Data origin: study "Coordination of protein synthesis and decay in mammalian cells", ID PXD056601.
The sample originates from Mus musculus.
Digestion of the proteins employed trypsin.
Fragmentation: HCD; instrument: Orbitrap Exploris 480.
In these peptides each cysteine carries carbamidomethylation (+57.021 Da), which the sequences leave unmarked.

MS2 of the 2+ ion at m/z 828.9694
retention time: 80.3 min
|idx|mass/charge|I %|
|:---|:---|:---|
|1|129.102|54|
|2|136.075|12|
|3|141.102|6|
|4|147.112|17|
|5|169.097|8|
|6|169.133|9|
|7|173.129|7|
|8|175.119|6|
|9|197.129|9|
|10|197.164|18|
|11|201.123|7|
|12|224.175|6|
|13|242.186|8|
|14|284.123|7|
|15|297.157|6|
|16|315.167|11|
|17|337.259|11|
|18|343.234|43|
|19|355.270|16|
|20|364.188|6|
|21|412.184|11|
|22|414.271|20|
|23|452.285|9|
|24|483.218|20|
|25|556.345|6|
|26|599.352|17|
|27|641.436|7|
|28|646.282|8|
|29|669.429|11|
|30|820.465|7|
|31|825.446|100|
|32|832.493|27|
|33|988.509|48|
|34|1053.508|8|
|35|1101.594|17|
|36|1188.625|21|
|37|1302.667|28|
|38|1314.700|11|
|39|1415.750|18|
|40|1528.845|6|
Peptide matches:
1. KLINSLYPEGQAPVK: 0.99
Calculated monoisotopic mass: 1655.9247 Da; Mass error: -0.2 ppm; Matched intensity: 93%; Backbone bonds with an ion: 11 of 14; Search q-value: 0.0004; Taxon: Mus musculus; Measured neutral mass: 1655.924 Da
Matched peaks: 825.45 (y8), 129.10 (y1-H2O), 988.51 (y9), 343.23 (y3), 1302.67 (y12), 832.49 (b7), 1188.63 (y11), 414.27 (y4), 483.22 (int PEGQA), 1415.75 (y13), 599.35 (y6), 1101.59 (y10), 147.11 (y1), 355.27 (b3), 136.08 (immonium Y), 412.18 (int PEGQ), 1314.70 (b12), 315.17 (int INS), 669.43 (b6), 337.26 (b3-H2O), 452.29 (b4-NH3), 197.13 (int PV), 169.13 (int PV-CO), 169.10 (int AP), 242.19 (b2), 284.12 (int PEG), 201.12 (int SL), 641.44 (a6), 173.13 (int SL-CO), 556.35 (b5), 1528.85 (y14), 141.10 (int AP-CO), 297.16 (int QAP), 364.19 (int SLY), 224.18 (b2-H2O)